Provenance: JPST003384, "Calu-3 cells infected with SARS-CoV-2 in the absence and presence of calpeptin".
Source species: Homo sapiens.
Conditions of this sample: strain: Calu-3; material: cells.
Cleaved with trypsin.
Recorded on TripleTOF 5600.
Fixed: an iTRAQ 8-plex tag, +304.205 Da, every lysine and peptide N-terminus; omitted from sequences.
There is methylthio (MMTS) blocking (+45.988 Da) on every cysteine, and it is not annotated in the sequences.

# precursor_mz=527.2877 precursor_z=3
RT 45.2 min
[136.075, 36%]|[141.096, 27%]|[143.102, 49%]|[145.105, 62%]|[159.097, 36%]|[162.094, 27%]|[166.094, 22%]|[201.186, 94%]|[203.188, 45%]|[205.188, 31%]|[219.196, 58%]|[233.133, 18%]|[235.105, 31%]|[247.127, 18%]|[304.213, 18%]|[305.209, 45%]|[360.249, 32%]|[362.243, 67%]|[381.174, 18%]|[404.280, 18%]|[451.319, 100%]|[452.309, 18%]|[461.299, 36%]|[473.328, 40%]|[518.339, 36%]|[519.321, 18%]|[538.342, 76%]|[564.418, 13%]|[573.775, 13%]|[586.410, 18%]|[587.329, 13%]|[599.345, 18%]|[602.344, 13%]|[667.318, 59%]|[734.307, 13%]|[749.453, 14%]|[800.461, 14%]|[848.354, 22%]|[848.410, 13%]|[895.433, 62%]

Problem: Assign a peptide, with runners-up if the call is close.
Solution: GVGCLDFSK
Confidence: 0.98
Runners-up: n/a

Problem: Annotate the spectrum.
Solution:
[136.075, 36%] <?>|[141.096, 27%] <?>|[143.102, 49%] <?>|[145.105, 62%] <?>|[159.097, 36%] <?>|[162.094, 27%] <?>|[166.094, 22%] <?>|[201.186, 94%] <?>|[203.188, 45%] <?>|[205.188, 31%] <?>|[219.196, 58%] <?>|[233.133, 18%] <?>|[235.105, 31%] <?>|[247.127, 18%] <?>|[304.213, 18%] <?>|[305.209, 45%] <?>|[360.249, 32%] <?>|[362.243, 67%] <?>|[381.174, 18%] <?>|[404.280, 18%] <?>|[451.319, 100%] <y1>|[452.309, 18%] <?>|[461.299, 36%] <b2>|[473.328, 40%] <?>|[518.339, 36%] <?>|[519.321, 18%] <?>|[538.342, 76%] <y2>|[564.418, 13%] <?>|[573.775, 13%] <?>|[586.410, 18%] <?>|[587.329, 13%] <?>|[599.345, 18%] <?>|[602.344, 13%] <?>|[667.318, 59%] <b4>|[734.307, 13%] <?>|[749.453, 14%] <?>|[800.461, 14%] <y4>|[848.354, 22%] <?>|[848.410, 13%] <?>|[895.433, 62%] <b6>

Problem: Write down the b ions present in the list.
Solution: b2, b4 and b6.

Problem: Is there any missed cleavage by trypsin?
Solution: None were missed.

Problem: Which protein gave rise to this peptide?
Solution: Echinoderm microtubule-associated protein-like 4 (EML4, Q9HC35), residues 365 to 373.

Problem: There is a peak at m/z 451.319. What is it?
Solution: The peak at m/z 451.319 belongs to y1, i.e. the last residue (K), charge 1+.